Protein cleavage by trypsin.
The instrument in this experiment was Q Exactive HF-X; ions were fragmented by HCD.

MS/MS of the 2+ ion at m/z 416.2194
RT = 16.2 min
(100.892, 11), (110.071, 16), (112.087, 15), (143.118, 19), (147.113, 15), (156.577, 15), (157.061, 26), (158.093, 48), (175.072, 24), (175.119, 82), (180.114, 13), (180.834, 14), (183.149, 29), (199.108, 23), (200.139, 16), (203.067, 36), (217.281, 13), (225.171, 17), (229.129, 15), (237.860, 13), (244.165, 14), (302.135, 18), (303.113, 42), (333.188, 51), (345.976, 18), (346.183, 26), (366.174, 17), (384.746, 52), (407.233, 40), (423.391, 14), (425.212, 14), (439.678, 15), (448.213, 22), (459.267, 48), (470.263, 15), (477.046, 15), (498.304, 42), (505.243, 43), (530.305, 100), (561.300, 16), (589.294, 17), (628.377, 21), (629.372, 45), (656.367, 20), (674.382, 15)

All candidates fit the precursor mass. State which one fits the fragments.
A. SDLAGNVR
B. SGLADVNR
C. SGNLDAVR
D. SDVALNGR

Candidate D: SDVALNGR.

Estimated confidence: 98%
Peaks accounted for: 530.305 is y5, 175.119 is y1, 459.267 is y4, 158.093 is y1-NH3, 629.372 is y6, 203.067 is b2, 346.183 is y3, 175.072 is a2, 302.135 is b3, 112.087 is imm(R-NH3)